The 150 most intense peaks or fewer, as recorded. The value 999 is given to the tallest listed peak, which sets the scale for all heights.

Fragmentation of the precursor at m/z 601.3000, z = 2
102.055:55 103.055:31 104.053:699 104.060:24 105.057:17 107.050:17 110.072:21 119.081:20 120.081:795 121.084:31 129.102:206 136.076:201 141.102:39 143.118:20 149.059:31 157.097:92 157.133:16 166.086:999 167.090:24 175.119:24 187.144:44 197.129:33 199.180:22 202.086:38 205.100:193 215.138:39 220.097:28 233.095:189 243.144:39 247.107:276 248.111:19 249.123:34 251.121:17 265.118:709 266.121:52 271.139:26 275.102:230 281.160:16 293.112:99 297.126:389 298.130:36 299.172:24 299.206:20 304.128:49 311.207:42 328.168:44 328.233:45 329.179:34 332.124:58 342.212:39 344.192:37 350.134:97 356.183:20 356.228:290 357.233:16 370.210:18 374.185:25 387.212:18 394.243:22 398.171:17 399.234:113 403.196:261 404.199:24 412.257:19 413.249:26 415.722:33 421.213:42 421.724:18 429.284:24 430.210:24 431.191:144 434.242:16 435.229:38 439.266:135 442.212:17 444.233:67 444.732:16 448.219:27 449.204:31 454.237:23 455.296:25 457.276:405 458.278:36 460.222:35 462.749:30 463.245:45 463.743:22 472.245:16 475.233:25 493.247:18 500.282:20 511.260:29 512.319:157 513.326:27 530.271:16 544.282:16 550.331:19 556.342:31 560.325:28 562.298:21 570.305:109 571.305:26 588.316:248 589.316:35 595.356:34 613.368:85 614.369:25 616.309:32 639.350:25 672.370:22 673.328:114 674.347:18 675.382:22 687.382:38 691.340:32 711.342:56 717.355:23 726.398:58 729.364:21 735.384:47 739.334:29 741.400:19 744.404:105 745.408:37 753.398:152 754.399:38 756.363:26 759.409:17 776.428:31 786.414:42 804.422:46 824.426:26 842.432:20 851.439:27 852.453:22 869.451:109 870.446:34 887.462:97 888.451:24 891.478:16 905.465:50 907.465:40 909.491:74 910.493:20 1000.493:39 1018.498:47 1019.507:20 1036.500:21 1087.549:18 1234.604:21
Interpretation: EYGVK[GG]LTMF (0.99)
Modifications: a diglycine remnant of ubiquitin on K5
Elemental formula: C55H84N12O16S
Theoretical neutral mass: 1200.5849 Da
Precursor error: +0.5 ppm
Explained intensity: 72%
Bonds covered: 7 of 8
Peptide ends: one end was not made by the enzyme
Order not shown by the fragments: E1-Y2
Peak labels: {"166.086": "y1", "297.126": "y2", "398.171": "y3", "511.260": "y4", "753.398": "y5", "852.453": "y6", "909.491": "y7", "293.112": "b2", "350.134": "b3", "449.204": "b4", "691.340": "b5", "804.422": "b6", "905.465": "b7", "1036.500": "b8", "493.247": "y4-18", "735.384": "y5-18", "891.478": "y7-18", "275.102": "b2-18", "332.124": "b3-18", "431.191": "b4-18", "673.328": "b5-18", "786.414": "b6-18", "887.462": "b7-18", "888.451": "b7-17", "444.233": "b7-18^2+", "1018.498": "b8-18", "102.055": "a1", "265.118": "a2", "776.428": "a6", "129.102": "int GV-28", "157.097": "int GV", "187.144": "int LT-28", "197.129": "int LT-18", "205.100": "int TM-28", "215.138": "int LT", "233.095": "int TM", "328.233": "int K[GG]L-28", "342.212": "int VK[GG]", "356.228": "int K[GG]L", "399.234": "int GVK[GG]", "439.266": "int K[GG]LT-18", "455.296": "int VK[GG]L", "457.276": "int K[GG]LT", "512.319": "int GVK[GG]L", "556.342": "int VK[GG]LT", "562.298": "int YGVK[GG]", "588.316": "int K[GG]LTM", "104.053": "imm(M)", "120.081": "imm(F)", "136.076": "imm(Y)", "105.057": "imm(M) iso1", "121.084": "imm(F) iso1", "167.090": "y1 iso1", "266.121": "a2 iso1", "298.130": "y2 iso1", "357.233": "int K[GG]L iso1", "444.732": "b7-18^2+ iso1", "458.278": "int K[GG]LT iso1", "513.326": "int GVK[GG]L iso1", "589.316": "int K[GG]LTM iso1", "754.399": "y5 iso1", "910.493": "y7 iso1", "1019.507": "b8-18 iso1"}

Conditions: The sample comes from Arabidopsis thaliana. Sample conditions: material: seedling; treatment: dexamethasone (DEX); dose: 10 uM; time: 6 h; medium: Murashige and Skoog medium; extract: ubiquitin remnant (K-ε-GG) peptide immunoprecipitation. The protease here was trypsin. Mass spectrometer Q Exactive Plus, fragmentation HCD.